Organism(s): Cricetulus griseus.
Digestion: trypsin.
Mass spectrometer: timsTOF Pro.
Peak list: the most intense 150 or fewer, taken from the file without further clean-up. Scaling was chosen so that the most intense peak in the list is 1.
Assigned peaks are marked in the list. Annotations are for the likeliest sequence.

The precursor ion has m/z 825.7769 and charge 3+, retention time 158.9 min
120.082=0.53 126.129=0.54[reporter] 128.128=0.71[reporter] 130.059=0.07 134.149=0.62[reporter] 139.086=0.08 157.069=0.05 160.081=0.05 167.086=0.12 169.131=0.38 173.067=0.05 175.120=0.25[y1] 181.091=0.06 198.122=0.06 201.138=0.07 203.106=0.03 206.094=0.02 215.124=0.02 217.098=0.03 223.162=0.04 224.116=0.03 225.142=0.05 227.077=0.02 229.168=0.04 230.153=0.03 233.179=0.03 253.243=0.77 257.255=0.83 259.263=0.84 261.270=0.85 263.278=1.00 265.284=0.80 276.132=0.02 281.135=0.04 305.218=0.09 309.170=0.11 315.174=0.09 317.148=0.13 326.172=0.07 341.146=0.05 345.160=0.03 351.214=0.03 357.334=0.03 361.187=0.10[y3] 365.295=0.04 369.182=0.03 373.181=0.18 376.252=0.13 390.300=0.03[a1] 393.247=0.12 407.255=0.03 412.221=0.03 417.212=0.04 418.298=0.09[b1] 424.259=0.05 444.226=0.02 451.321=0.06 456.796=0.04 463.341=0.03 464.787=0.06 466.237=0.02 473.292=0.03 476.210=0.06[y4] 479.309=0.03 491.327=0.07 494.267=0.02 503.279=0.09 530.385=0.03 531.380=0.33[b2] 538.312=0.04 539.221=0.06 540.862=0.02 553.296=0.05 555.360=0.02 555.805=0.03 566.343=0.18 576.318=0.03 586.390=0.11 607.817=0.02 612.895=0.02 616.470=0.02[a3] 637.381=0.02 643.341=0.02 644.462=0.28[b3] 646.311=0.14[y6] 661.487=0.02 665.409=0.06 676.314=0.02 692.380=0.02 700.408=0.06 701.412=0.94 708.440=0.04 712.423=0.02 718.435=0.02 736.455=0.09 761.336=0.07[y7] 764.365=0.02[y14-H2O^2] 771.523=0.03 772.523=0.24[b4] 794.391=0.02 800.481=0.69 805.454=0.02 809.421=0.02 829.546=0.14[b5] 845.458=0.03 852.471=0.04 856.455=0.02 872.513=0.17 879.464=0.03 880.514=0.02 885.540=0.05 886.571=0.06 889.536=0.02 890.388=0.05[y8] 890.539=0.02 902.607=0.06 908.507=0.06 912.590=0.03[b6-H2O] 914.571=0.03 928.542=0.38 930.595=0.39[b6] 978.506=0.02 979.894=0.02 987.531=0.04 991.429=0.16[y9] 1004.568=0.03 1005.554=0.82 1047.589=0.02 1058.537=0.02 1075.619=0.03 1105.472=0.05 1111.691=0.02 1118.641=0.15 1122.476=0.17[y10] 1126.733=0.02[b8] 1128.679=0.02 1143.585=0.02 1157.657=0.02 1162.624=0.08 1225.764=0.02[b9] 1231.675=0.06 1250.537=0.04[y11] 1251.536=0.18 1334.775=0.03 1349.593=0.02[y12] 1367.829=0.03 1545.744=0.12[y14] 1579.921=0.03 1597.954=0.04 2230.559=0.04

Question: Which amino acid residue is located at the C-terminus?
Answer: It is arginine (R).

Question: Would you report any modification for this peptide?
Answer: Yes, this peptide carries a TMTpro tag on the N-terminus.

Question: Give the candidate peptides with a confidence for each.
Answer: [TMTpro]-ILLQGTPVVQMTEDAVDGER 99%

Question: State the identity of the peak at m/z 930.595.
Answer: The signal at m/z 930.595 corresponds to b6, namely the first 6 residues (ILLQGT), charge 1+.

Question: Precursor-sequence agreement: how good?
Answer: m/z (calc) = 825.7743; error = +3.1 ppm.

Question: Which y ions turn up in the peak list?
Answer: y1, y3, y4, y6, y7, y8, y9, y10, y11, y12 and y14.

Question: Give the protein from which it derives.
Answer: Complement C3 (C3, A0A8C2LJN1), residues 981 to 1000 (not unique: other genes encoding it, 1).